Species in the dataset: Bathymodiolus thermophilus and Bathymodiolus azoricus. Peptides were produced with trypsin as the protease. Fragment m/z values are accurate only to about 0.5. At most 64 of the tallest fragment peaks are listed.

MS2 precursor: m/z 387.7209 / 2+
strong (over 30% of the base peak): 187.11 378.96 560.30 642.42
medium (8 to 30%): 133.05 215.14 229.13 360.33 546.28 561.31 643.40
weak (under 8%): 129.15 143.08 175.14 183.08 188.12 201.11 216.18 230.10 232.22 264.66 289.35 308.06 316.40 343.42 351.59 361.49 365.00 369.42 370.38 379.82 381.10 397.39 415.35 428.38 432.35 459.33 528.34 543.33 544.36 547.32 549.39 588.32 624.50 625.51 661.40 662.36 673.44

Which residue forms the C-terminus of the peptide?
Asparagine [N].

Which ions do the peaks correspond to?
{"133.05": "y1", "187.11": "a2", "215.14": "b2", "232.22": "y2", "378.96": "prec-H2O 2+", "560.30": "y5", "561.31": "y5 isotope", "624.50": "b6-H2O", "625.51": "b6-H2O isotope", "642.42": "b6", "643.40": "b6 isotope"}

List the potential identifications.
TLKEAVN - 0.95

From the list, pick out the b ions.
b2 and b6.

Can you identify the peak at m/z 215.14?
Ion b2 is the peak at m/z 215.14: the first 2 residues (TL), charge 1+.